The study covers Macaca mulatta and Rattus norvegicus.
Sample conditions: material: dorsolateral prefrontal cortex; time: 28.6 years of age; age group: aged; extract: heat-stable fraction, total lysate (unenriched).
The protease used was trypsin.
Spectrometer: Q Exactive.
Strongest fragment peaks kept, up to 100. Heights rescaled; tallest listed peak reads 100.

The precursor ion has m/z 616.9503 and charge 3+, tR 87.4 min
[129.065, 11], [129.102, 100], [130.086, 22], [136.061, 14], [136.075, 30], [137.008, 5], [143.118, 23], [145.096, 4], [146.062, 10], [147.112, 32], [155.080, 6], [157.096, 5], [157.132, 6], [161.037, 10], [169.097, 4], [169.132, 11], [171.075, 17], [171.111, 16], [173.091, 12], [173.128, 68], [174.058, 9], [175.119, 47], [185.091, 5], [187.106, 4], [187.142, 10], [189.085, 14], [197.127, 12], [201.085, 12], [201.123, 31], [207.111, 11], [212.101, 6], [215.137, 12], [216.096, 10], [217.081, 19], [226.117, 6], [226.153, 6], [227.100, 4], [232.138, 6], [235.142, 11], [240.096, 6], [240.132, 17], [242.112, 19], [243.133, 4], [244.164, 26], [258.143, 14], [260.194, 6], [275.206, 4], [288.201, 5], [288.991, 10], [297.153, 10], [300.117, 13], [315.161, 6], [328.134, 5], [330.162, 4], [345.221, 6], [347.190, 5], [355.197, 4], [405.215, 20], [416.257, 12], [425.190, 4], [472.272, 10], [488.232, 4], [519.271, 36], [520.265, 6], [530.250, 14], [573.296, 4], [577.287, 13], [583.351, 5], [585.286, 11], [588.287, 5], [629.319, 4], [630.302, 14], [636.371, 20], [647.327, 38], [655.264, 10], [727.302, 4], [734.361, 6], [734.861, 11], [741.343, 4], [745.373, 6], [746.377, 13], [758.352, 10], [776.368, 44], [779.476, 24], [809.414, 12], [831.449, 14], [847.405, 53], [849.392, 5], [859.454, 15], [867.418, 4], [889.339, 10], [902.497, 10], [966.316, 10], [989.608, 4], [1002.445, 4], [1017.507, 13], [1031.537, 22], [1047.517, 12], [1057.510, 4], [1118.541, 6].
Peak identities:
| m/z | ion |
|---|---|
| 175.119 | y1 |
| 288.201 | y2 |
| 345.221 | y3 |
| 416.257 | y4 |
| 519.271 | y5 |
| 647.327 | y6 |
| 776.368 | y7 |
| 847.405 | y8 |
| 1017.507 | y10 |
| 1118.541 | y11 |
| 217.081 | b2 |
| 889.339 | b9 |
| 1002.445 | b10 |
| 630.302 | y6-NH3 |
| 758.352 | y7-H2O |
| 189.085 | a2 |
| 300.117 | internal-DPS |
Best candidate: TDPSDSQTGLAEQCAGIR (almost certain)
PTMs: none | Precursor error: -1.6 ppm | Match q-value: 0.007 | Protein's organism: Macaca mulatta | Order not shown by the fragments: T1-D2, P3-Q7